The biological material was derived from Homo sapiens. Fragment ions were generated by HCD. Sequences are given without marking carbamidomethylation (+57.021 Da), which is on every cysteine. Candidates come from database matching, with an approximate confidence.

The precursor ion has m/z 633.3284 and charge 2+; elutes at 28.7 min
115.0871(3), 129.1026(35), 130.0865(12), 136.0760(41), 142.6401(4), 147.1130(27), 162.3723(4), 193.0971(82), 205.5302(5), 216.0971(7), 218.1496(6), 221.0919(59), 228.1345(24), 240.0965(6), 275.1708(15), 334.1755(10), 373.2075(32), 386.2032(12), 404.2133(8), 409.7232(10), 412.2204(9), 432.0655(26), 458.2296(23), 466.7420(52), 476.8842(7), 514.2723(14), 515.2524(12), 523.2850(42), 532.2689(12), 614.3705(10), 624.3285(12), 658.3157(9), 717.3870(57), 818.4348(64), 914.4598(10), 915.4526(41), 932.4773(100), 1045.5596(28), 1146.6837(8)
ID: GYINTGKQEGAK (0.99)
Modified residues: none
Theoretical neutral mass: 1264.6412 Da
Protein: Aldehyde dehydrogenase, mitochondrial (ALDH2, P05091)
Residues: 372-383
Organism: Homo sapiens
Fragment ions:
* 129.1026 = y1-18
* 130.0865 = y1-17
* 136.0760 = imm(Y)
* 147.1130 = y1
* 193.0971 = a2
* 216.0971 = internal NT
* 218.1496 = y2
* 221.0919 = b2
* 228.1345 = internal IN
* 275.1708 = y3
* 334.1755 = b3
* 386.2032 = y4-18
* 404.2133 = y4
* 409.7232 = y8^2
* 458.2296 = y9-17^2
* 466.7420 = y9^2
* 523.2850 = y10^2
* 532.2689 = y5
* 717.3870 = y7
* 818.4348 = y8
* 914.4598 = y9-18
* 915.4526 = y9-17
* 932.4773 = y9
* 1045.5596 = y10